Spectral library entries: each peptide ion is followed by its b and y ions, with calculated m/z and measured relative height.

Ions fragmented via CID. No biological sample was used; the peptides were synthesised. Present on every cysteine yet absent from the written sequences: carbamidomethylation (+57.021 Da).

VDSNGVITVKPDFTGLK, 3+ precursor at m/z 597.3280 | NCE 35
209.637   0.2 = y4^2
215.103   6.8 = b2
260.197   0.7 = y2
283.171   0.3 = y5^2
302.135   1.0 = b3
317.218   0.3 = y3
389.211   1.3 = y7^2
416.178   1.0 = b4
418.266   0.4 = y4
453.258   3.3 = y8^2
473.199   0.6 = b5
502.792   1.7 = y9^2
507.285   1.2 = b10^2
553.316   11.0 = y10^2
565.334   4.1 = y5
572.267   1.6 = b6
609.858   8.2 = y11^2
613.325   0.6 = b12^2
659.392   6.7 = y12^2
680.361   0.4 = y6
685.352   0.8 = b7
687.903   21.9 = y13^2
737.383   0.7 = b14^2
744.925   15.4 = y14^2
777.414   6.5 = y7
786.399   1.3 = b8
788.441   100.0 = y15^2
822.436   1.8 = b16^2
845.954   32.8 = y16^2
885.468   0.6 = b9
905.509   1.3 = y8
1004.578   0.4 = y9
1013.563   0.1 = b10
1105.625   0.6 = y10
1110.615   0.1 = b11
1218.709   0.1 = y11
1317.778   0.1 = y12

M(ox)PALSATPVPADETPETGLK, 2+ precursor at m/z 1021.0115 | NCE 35
316.133   1.8 = b3
317.218   0.9 = y3
418.266   2.5 = y4
429.217   7.3 = b4
516.249   3.8 = b5
547.309   0.5 = y5
579.288   2.5 = y11^2
587.286   5.9 = b6
644.361   12.3 = y6
677.348   1.1 = y13^2
688.333   19.6 = b7
727.872   1.1 = y14^2
745.409   5.4 = y7
763.391   0.1 = y15^2
785.386   0.9 = b8
863.449   3.9 = y17^2
874.452   7.5 = y8
884.455   13.5 = b9
898.967   1.4 = y18^2
947.494   2.8 = y19^2
981.507   6.8 = b10
989.479   60.4 = y9
1052.544   1.0 = b11
1060.516   1.0 = y10
1157.568   55.6 = y11
1167.571   2.7 = b12
1256.637   2.5 = y12
1296.614   1.5 = b13
1353.690   100.0 = y13
1397.662   4.4 = b14
1454.737   27.6 = y14
1494.714   0.1 = b15
1525.774   8.9 = y15
1612.807   15.4 = y16
1623.757   0.8 = b16
1724.805   0.7 = b17
1725.891   4.2 = y17
1781.826   0.2 = b18
1796.928   0.6 = y18
1893.980   0.1 = y19
1894.910   0.8 = b19

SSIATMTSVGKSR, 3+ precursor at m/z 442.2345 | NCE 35
131.579   0.2 = y2^2
175.071   10.4 = b2
175.119   10.4 = y1
224.137   0.3 = y4^2
262.151   1.6 = y2
273.672   0.3 = y5^2
288.155   5.3 = b3
317.188   2.6 = y6^2
359.193   7.5 = b4
367.711   3.3 = y7^2
390.246   1.9 = y3
433.232   24.6 = y8^2
447.267   0.9 = y4
460.240   0.9 = b5
483.755   24.7 = y9^2
519.274   100.0 = y10^2
532.276   21.9 = b11^2
546.336   1.3 = y5
575.792   90.9 = b12^2
575.816   90.9 = y11^2
591.281   0.9 = b6
619.332   5.0 = y12^2
633.368   0.5 = y6
692.328   0.3 = b7
734.416   0.1 = y7
779.360   0.3 = b8
935.450   0.1 = b10
1037.541   0.1 = y10

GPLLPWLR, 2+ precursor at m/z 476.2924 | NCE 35
155.081   2.2 = b2
175.119   0.8 = y1
268.166   13.7 = b3
286.171   1.7 = y4^2
288.203   0.6 = y2
342.713   0.6 = y5^2
381.250   43.6 = b4
399.255   0.4 = y6^2
447.782   2.0 = y7^2
571.335   100.0 = y4
664.382   0.4 = b6
684.419   15.7 = y5
777.466   0.9 = b7
797.503   4.6 = y6

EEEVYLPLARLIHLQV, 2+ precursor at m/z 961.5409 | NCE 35
359.229   2.4 = y3
388.135   3.1 = b3
475.301   0.7 = y8^2
487.203   3.7 = b4
496.288   19.3 = y4
531.843   0.1 = y9^2
580.369   3.4 = y10^2
600.817   1.8 = b10^2
609.372   3.6 = y5
636.911   3.2 = y11^2
650.267   6.0 = b5
657.359   0.4 = b11^2
713.901   0.6 = b12^2
718.443   10.2 = y12^2
722.456   3.9 = y6
763.351   9.5 = b6
767.977   13.0 = y13^2
782.430   45.7 = b13^2
832.498   6.2 = y14^2
838.972   70.2 = b14^2
860.404   1.7 = b7
878.557   9.2 = y7
897.020   3.0 = y15^2
903.001   77.8 = b15^2
949.594   2.7 = y8
973.488   0.7 = b8
1044.525   2.9 = b9
1062.678   2.6 = y9
1159.731   100.0 = y10
1200.626   3.3 = b10
1272.815   17.5 = y11
1313.710   7.0 = b11
1426.794   37.6 = b12
1435.878   10.2 = y12
1534.947   1.2 = y13
1563.853   8.2 = b13
1663.989   0.1 = y14
1676.937   3.0 = b14

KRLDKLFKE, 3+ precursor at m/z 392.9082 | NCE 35
143.105   0.3 = b2^2
148.060   39.2 = y1
199.647   0.5 = b3^2
212.116   0.6 = y3^2
257.161   29.8 = b4^2
268.658   63.6 = y4^2
276.155   48.7 = y2
285.203   2.2 = b2
321.208   57.5 = b5^2
332.705   86.3 = y5^2
377.750   35.5 = b6^2
390.219   0.1 = y6^2
398.287   2.1 = b3
423.224   80.1 = y3
446.761   4.3 = y7^2
451.285   28.2 = b7^2
513.314   47.5 = b4
515.332   100.0 = b8^2
524.811   34.6 = y8^2
536.308   64.0 = y4
641.409   9.4 = b5
664.403   28.3 = y5
754.493   3.3 = b6
779.430   0.6 = y6
892.514   0.3 = y7
901.562   7.9 = b7

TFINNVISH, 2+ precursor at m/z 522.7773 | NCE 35
156.077   2.7 = y1
228.134   0.7 = y4^2
243.109   7.5 = y2
249.123   43.1 = b2
285.156   0.1 = y5^2
342.177   0.6 = y6^2
356.193   15.9 = y3
362.207   9.6 = b3
398.719   10.0 = y7^2
455.261   6.6 = y4
472.253   6.2 = y8^2
476.250   3.7 = b4
569.304   8.5 = y5
590.293   2.6 = b5
683.347   41.4 = y6
689.362   5.4 = b6
796.431   100.0 = y7
802.446   3.0 = b7
889.478   2.4 = b8
943.500   0.5 = y8

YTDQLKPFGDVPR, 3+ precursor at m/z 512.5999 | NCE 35
175.119   2.4 = y1
186.124   0.2 = y3^2
265.118   36.8 = b2
272.148   7.5 = y5^2
272.172   7.5 = y2
371.240   17.7 = y3
375.195   2.9 = b6^2
380.145   6.6 = b3
394.208   100.0 = y7^2
423.721   1.4 = b7^2
458.256   58.0 = y8^2
486.267   9.6 = y4
497.256   5.2 = b8^2
508.204   0.1 = b4
514.798   2.7 = y9^2
525.766   0.8 = b9^2
543.289   24.0 = y5
578.827   21.6 = y10^2
583.280   3.6 = b10^2
621.288   21.6 = b5
632.814   1.3 = b11^2
681.340   0.5 = b12^2
686.865   62.3 = y12^2
690.357   8.9 = y6
749.383   13.2 = b6
787.410   41.0 = y7
846.436   0.3 = b7
915.505   1.4 = y8
993.504   0.7 = b8
1028.589   0.4 = y9
1050.526   0.3 = b9
1165.552   0.3 = b10
1264.621   0.1 = b11

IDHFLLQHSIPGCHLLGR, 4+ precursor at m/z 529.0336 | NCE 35
173.116   4.6 = y3^2
175.119   4.0 = y1
199.127   2.4 = y5^3
229.118   6.9 = b2
232.140   6.2 = y2
257.126   1.4 = b4^2
271.478   2.9 = y7^3
298.187   12.5 = y5^2
341.524   2.6 = y9^3
345.224   38.4 = y3
366.177   8.4 = b3
370.211   4.3 = b6^2
370.534   4.3 = y10^3
402.221   2.9 = b10^3
416.221   31.5 = y11^3
434.572   4.4 = b11^3
453.579   19.7 = b12^3
455.240   100.0 = y8^2
458.309   36.7 = y4
496.602   30.7 = y13^3
502.769   37.7 = b8^2
511.782   29.6 = y9^2
513.246   41.5 = b4
552.609   59.3 = b14^3
555.298   19.4 = y10^2
583.319   43.2 = y15^3
590.303   22.4 = b15^3
595.367   19.9 = y5
602.827   12.5 = b10^2
623.827   28.9 = y11^2
626.330   5.7 = b5
629.005   41.6 = y16^3
651.354   24.2 = b11^2
667.348   29.4 = y17^3
679.864   21.4 = b12^2
687.857   2.3 = y12^2
739.414   7.9 = b6
744.399   4.6 = y13^2
755.398   4.2 = y6
759.880   5.8 = b13^2
800.941   6.6 = y14^2
812.420   4.0 = y7
867.472   8.0 = b7
874.475   2.4 = y15^2
909.472   15.7 = y8
1000.518   8.0 = y17^2
1091.563   0.7 = b9
1109.588   0.7 = y10
1204.647   4.7 = b10

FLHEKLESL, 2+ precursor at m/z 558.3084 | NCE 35
219.134   5.2 = y2
261.160   2.2 = b2
264.134   0.1 = b4^2
295.181   0.1 = y5^2
328.182   0.3 = b5^2
348.177   1.1 = y3
359.703   0.1 = y6^2
384.724   0.6 = b6^2
398.219   8.3 = b3
428.232   100.0 = y7^2
449.245   3.5 = b7^2
461.261   1.4 = y4
484.774   7.2 = y8^2
492.761   13.7 = b8^2
527.261   4.2 = b4
589.356   5.1 = y5
655.356   1.8 = b5
718.398   14.1 = y6
768.440   2.9 = b6
855.457   14.2 = y7
897.483   11.0 = b7
968.541   0.3 = y8
984.515   1.4 = b8

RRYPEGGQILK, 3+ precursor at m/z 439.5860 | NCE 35
147.113   6.3 = y1
157.108   0.6 = b2^2
187.144   0.2 = y3^2
238.640   1.0 = b3^2
251.173   0.1 = y4^2
260.197   4.4 = y2
279.684   0.2 = y5^2
287.166   0.4 = b4^2
308.195   0.3 = y6^2
313.210   0.6 = b2
351.688   7.8 = b5^2
373.281   0.8 = y3
408.709   2.9 = b7^2
421.243   2.9 = y8^2
472.738   55.3 = b8^2
476.273   0.4 = b3
501.340   0.7 = y4
502.774   0.8 = y9^2
529.281   97.8 = b9^2
558.361   1.0 = y5
573.326   0.4 = b4
580.825   1.4 = y10^2
585.823   100.0 = b10^2
615.382   4.2 = y6
702.368   0.3 = b5
744.425   0.4 = y7
759.390   0.1 = b6
816.411   0.1 = b7
841.478   0.7 = y8
944.470   0.5 = b8
1004.541   0.2 = y9
1057.554   0.3 = b9